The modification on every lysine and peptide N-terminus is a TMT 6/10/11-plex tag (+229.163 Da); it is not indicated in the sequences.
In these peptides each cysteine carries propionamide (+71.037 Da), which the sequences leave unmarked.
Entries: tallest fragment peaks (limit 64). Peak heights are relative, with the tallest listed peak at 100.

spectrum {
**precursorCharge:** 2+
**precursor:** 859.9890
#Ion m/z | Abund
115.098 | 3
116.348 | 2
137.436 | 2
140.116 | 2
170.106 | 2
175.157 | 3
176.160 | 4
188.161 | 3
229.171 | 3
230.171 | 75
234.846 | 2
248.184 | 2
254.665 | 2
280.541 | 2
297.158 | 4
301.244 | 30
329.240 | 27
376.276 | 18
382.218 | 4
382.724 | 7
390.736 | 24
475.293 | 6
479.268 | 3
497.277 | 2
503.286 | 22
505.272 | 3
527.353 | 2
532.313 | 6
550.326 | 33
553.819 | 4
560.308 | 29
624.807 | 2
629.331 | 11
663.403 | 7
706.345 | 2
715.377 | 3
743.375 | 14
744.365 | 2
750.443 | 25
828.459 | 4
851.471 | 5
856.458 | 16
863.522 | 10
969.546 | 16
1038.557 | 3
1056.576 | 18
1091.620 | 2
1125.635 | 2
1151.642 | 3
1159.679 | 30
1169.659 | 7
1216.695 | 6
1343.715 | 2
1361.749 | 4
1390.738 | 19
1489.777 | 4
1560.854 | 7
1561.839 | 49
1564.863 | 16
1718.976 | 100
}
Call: VCGS[Dehydrated]NLLSICK (probable, 90%)
PTMs: dehydration on S4 | Formula: C69[13C]8H133N17[15N]2O20S2 | Precursor error: +0.6 ppm | Bonds covered: 10 of 10 | Protein's organism: Mus musculus
Fragment matches: 230.171 is whole tag; 297.158 is internal-S[Dehydrated]NL; 301.244 is a1; 329.240 is b1; 376.276 is y1; 475.293 is a2; 503.286 is b2; 532.313 is a3; 550.326 is y2; 560.308 is b3; 629.331 is b4; 663.403 is y3; 715.377 is a5; 743.375 is b5; 750.443 is y4; 828.459 is a6; 851.471 is prec-NH3^2; 856.458 is b6; 863.522 is y5; 969.546 is b7; 1038.557 is b8-H2O; 1056.576 is b8; 1151.642 is b9-H2O; 1159.679 is y8; 1169.659 is b9; 1216.695 is y9; 1343.715 is b10; 1390.738 is y10; 1718.976 is prec

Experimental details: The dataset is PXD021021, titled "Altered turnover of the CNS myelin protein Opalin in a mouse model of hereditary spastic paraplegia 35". The sample analysed here came from Mus musculus. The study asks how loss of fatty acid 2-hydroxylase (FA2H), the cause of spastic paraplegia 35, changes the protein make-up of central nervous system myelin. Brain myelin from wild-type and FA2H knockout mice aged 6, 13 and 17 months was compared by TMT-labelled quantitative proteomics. Experimental condition: material: brain myelin; mixed conditions: wild type and FA2H knockout at 6, 13 and 17 months. The sample was digested using trypsin. Source instrument: LTQ Orbitrap Velos. Where isotope peaks gave a fragment's charge, it was converted to its singly charged m/z.